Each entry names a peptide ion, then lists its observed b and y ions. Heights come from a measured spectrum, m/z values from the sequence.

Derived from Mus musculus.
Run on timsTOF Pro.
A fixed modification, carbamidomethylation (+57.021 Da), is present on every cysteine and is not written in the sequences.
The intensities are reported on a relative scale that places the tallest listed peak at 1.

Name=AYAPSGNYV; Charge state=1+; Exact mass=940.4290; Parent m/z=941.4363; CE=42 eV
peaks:
306.145/0.03 "b3"
395.193/0.02 "y3"
403.198/0.01 "b4"
452.214/0.02 "y4"
490.230/0.04 "b5"
539.246/0.01 "y5"
547.251/0.05 "b6"
636.299/1.00 "y6"
661.294/0.10 "b7"
707.336/0.28 "y7"
824.357/0.17 "b8"
870.399/0.02 "y8"

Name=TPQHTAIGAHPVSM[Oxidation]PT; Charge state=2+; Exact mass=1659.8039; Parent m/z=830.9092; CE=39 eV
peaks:
364.154/0.49 "y3"
451.186/0.73 "y4"
464.225/0.53 "b4"
636.310/0.57 "b6"
647.307/0.75 "y6"
749.394/0.65 "b7"
784.366/0.81 "y7"
806.416/0.64 "b8"
855.403/0.57 "y8"
877.453/1.00 "b9"
912.424/0.57 "y9"
1014.512/0.92 "b10"
1096.546/0.53 "y11"

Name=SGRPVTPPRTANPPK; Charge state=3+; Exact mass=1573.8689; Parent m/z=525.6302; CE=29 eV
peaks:
301.162/0.12 "b3"
341.218/0.21 "y3"
474.772/0.20 "b9²⁺"
497.283/0.19 "b5"
525.296/0.18 "b10²⁺"
526.298/0.58 "y5"
560.815/0.20 "b11²⁺"
589.338/0.17 "y11²⁺"
598.331/0.21 "b6"
617.836/1.00 "b12²⁺"
627.346/0.18 "y6"
637.864/0.17 "y12²⁺"
666.363/0.26 "b13²⁺"
715.915/0.21 "y13²⁺"

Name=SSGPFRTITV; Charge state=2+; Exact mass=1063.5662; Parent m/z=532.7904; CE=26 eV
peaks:
476.214/0.59 "b5"
589.367/0.84 "y5"
632.315/0.52 "b6"
733.363/0.60 "b7"
736.435/0.58 "y6"
833.488/0.71 "y7"
846.447/1.00 "b8"
890.509/0.29 "y8"
947.495/0.10 "b9"

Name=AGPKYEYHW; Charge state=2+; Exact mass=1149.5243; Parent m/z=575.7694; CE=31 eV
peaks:
342.156/0.58 "y2"
354.214/0.82 "b4"
505.219/0.53 "y3"
517.277/0.59 "b5"
634.262/0.58 "y4"
646.320/1.00 "b6"
797.325/0.65 "y5"
809.383/0.94 "b7"
925.420/0.92 "y6"
946.442/0.56 "b8"
1022.473/0.11 "y7"
1079.495/0.11 "y8"

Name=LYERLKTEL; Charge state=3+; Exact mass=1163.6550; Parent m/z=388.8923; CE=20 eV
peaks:
362.192/0.04 "y3"
380.240/0.07 "y6²⁺"
402.242/0.02 "b6²⁺"
406.197/0.08 "b3"
444.761/0.33 "y7²⁺"
452.766/0.06 "b7²⁺"
490.287/0.04 "y4"
517.287/0.14 "b8²⁺"
526.293/1.00 "y8²⁺"
562.298/0.06 "b4"
603.371/0.03 "y5"
675.382/0.04 "b5"
759.472/0.04 "y6"
803.477/0.04 "b6"
888.515/0.03 "y7"

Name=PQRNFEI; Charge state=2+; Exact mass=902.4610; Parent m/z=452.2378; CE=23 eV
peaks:
382.220/0.27 "b3"
408.213/0.05 "y3"
496.263/0.26 "b4"
522.256/0.11 "y4"
643.331/0.51 "b5"
678.357/0.39 "y5"
772.374/1.00 "b6"
806.416/0.83 "y6"

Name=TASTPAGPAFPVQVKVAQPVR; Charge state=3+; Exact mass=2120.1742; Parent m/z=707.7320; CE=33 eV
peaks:
361.172/0.38 "b4"
499.299/0.19 "y4"
512.817/0.22 "y9²⁺"
529.262/0.24 "b6"
570.336/0.14 "y5"
586.283/0.24 "b7"
610.877/0.51 "y11²⁺"
669.404/0.28 "y6"
684.412/0.30 "y12²⁺"
719.930/0.24 "y13²⁺"
754.373/0.32 "b9"
768.456/0.45 "y14²⁺"
796.967/0.73 "y15²⁺"
797.499/0.45 "y7"
832.486/0.37 "y16²⁺"
881.012/1.00 "y17²⁺"
896.568/0.16 "y8"
931.536/0.36 "y18²⁺"
975.052/0.39 "y19²⁺"
1010.571/0.36 "y20²⁺"
1024.626/0.19 "y9"

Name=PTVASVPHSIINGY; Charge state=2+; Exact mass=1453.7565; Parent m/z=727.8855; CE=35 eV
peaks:
298.176/0.69 "b3"
353.146/0.48 "y3"
369.213/0.83 "b4"
456.245/0.49 "b5"
466.230/0.73 "y4"
555.314/0.62 "b6"
579.314/0.45 "y5"
789.425/0.26 "b8"
803.405/0.35 "y7"
876.457/1.00 "b9"
900.457/0.74 "y8"
989.541/0.33 "b10"
999.526/0.50 "y9"
1086.558/0.55 "y10"
1102.625/0.46 "b11"

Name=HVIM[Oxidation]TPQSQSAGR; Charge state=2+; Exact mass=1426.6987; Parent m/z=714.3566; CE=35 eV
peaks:
350.219/0.52 "b3"
390.210/0.45 "y4"
497.254/0.95 "b4"
518.268/0.33 "y5"
598.302/0.79 "b5"
605.300/0.36 "y6"
823.413/0.76 "b7"
830.411/0.57 "y8"
910.445/0.37 "b8"
931.459/1.00 "y9"
1078.495/0.89 "y10"

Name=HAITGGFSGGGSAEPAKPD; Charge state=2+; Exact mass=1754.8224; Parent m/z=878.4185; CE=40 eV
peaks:
322.187/0.40 "b3"
423.235/0.44 "b4"
480.257/0.05 "b5"
527.282/1.00 "y5"
537.278/0.26 "b6"
656.325/0.17 "y6"
684.346/0.41 "b7"
828.400/0.07 "b9"
871.416/0.44 "y9"
985.458/0.14 "y11"
1029.475/0.27 "b12"

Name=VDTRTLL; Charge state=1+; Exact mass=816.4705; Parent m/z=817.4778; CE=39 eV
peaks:
346.234/0.05 "y3"
472.251/0.04 "b4"
502.335/0.03 "y4"
573.299/0.02 "b5"
603.382/1.00 "y5"
686.383/0.07 "b6"
718.409/0.03 "y6"

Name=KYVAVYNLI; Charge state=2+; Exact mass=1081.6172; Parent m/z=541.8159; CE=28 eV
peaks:
359.229/0.28 "y3"
391.234/0.38 "b3"
462.271/0.50 "b4"
522.292/0.25 "y4"
561.340/0.65 "b5"
724.403/0.51 "b6"
838.446/1.00 "b7"
951.530/0.47 "b8"